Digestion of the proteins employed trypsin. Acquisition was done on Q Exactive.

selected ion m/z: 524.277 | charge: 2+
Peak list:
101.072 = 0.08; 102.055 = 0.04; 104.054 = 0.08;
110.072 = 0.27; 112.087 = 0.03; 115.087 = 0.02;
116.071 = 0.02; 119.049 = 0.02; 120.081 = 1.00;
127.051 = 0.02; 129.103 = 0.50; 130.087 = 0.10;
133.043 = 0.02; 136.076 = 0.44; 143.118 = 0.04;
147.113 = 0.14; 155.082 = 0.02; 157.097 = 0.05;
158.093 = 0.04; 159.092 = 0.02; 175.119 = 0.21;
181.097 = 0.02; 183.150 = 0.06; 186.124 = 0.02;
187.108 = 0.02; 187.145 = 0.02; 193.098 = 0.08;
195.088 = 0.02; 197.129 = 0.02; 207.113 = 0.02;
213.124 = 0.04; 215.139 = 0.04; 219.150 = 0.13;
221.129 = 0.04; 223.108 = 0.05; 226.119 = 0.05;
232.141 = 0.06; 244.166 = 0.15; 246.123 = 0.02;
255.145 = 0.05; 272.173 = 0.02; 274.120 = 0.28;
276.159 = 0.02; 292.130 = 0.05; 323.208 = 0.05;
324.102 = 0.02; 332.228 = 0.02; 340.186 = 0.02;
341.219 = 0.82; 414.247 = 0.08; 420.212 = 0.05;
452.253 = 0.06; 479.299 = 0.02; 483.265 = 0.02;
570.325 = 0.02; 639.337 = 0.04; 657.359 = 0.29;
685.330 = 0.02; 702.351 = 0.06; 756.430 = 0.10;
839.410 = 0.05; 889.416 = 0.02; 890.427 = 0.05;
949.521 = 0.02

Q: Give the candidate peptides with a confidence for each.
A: GSFVSTQPPK
ID confidence: almost certain

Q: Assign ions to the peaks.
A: y1 (147.11) | y2 (244.17) | y3 (341.22) | y5 (570.33) | y6 (657.36) | y7 (756.43) | y8++ (452.25) | b3 (292.13) | y1-H2O (129.10) | y1-NH3 (130.09) | y3-H2O (323.21) | b2-H2O (127.05) | b3-H2O (274.12) | internal VS (187.11) | internal QP (226.12) | imm. Q (101.07) | imm. F (120.08)

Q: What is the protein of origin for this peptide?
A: Vacuolar aspartyl aminopeptidase Lap4 (NCU04192, Q1K7D9), residues 257 to 266.

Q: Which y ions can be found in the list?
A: y1, y2, y3, y5, y6, y7 and y8.

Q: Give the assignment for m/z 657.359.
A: For m/z 657.359, the assignment is y6: the last 6 residues (STQPPK), charge 1+.

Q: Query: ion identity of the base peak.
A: At m/z 120.081 the ion is imm. F, which denotes the immonium ion of phenylalanine.